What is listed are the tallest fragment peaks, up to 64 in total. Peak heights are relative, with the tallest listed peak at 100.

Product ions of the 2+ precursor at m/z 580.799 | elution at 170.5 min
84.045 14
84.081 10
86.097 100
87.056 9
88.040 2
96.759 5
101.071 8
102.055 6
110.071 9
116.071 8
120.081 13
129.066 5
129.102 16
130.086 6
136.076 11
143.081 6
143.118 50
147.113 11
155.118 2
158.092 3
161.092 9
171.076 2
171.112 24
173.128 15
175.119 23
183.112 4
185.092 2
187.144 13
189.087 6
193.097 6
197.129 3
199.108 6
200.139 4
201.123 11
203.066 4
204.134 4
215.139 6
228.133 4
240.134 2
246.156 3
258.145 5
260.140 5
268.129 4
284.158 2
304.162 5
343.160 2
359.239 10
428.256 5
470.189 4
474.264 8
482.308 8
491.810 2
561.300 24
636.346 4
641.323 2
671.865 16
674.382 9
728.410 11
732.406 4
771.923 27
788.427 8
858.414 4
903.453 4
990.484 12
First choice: GLSDNLSDLAR - near certain, 99%
PTMs: none | Theoretical neutral mass: 1159.5833 Da | Intensity explained: 54% | Cleavages seen: 9 of 10 | Protein match: Uncharacterized protein (TRIADDRAFT_60914, B3S9H9)
Peaks accounted for: 175.119 y1, 246.156 y2, 359.239 y3, 474.264 y4, 561.300 y5, 674.382 y6, 788.427 y7, 903.453 y8, 990.484 y9, 171.112 b2, 258.145 b3, 158.092 y1-NH3, 240.134 b3-H2O, 470.189 b5-NH3, 143.118 a2, 173.128 int. LS-CO, 183.112 int. LS-H2O, 200.139 int. NL-CO, 201.123 int. LS, 203.066 int. SD, 228.133 int. NL, 343.160 int. DNL, 86.097 imm(L/I), 87.056 imm(N), 88.040 imm(D)

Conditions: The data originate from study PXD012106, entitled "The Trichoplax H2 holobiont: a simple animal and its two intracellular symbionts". The sample was prepared from Trichoplax sp. H2. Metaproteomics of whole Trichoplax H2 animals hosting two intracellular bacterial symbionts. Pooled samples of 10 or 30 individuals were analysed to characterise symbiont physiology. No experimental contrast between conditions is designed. The sample: material: whole animals. Cleavage enzyme: trypsin. Instrument used: Q Exactive. Fragmentation used: HCD.